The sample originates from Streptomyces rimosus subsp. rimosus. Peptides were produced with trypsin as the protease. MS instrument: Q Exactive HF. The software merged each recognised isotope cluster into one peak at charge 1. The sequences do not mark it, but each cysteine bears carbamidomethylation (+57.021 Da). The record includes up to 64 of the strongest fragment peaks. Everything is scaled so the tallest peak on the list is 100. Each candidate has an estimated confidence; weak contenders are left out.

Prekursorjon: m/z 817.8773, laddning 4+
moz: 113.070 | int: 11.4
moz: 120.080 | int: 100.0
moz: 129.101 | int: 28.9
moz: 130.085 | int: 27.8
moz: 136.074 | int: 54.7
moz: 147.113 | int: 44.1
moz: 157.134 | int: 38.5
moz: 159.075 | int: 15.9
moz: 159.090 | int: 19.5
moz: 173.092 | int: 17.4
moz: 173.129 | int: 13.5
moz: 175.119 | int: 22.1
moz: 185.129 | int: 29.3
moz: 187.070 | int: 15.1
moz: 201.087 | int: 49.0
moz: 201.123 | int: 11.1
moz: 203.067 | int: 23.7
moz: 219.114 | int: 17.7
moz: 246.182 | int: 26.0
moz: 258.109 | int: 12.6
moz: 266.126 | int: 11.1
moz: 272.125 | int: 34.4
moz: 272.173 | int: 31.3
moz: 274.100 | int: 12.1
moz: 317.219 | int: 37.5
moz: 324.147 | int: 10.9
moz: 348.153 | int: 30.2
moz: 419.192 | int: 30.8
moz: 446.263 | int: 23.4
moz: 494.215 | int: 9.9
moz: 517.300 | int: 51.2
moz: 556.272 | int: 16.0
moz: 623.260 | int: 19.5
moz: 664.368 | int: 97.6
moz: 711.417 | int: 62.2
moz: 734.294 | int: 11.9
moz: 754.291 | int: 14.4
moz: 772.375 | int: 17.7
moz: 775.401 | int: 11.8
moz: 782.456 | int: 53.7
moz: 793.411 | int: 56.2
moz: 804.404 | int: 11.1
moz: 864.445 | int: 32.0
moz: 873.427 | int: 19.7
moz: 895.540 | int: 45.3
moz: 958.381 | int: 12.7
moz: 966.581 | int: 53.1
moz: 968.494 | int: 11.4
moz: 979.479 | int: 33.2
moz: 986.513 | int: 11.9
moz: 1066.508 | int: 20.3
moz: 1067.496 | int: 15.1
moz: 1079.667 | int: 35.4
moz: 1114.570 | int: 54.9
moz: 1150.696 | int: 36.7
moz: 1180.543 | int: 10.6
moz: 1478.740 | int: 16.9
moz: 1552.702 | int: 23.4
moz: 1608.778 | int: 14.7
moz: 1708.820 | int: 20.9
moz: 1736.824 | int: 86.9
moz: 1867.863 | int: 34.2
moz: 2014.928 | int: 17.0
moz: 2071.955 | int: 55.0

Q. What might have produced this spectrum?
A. LAYTWHTLQPMHQEMFGMSDAEFAEAVK
ID confidence: firm, 99%

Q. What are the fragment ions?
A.
imm(F): 120.080
y1-H2O: 129.101
y1-NH3: 130.085
imm(Y): 136.074
y1: 147.113
a2: 157.134
int DA-CO: 159.075
imm(W): 159.090
int AE-CO: 173.092
b2: 185.129
int DA: 187.070
int AE: 201.087
int SD: 203.067
int FA: 219.114
y2: 246.182
int QE: 258.109
int HQ: 266.126
int AEA: 272.125
y3: 317.219
int WH: 324.147
int AEF: 348.153
int AEFA: 419.192
y4: 446.263
int QPMH: 494.215
y5: 517.300
int PMHQE: 623.260
y6: 664.368
b6: 772.375
y7-H2O: 775.401
y7: 793.411
y8: 864.445
b7: 873.427
b8-H2O: 968.494
y9: 979.479
b8: 986.513
y10: 1066.508
b9: 1114.570
b27-H2O++: 1552.702
a14: 1708.820
b14: 1736.824
b15: 1867.863
b16: 2014.928
b17: 2071.955

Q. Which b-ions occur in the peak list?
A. b2, b6, b7, b8, b9, b14, b15, b16 and b17.

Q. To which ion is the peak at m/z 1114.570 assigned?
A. m/z 1114.570 represents b9, namely the first 9 residues (LAYTWHTLQ), charge 1+.

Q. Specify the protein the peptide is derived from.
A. DNA-binding transcriptional repressor ArsR (SRIMR7_07340, A0ABY3YX26), residues 177 to 204.

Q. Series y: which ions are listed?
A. y1, y2, y3, y4, y5, y6, y7, y8, y9 and y10.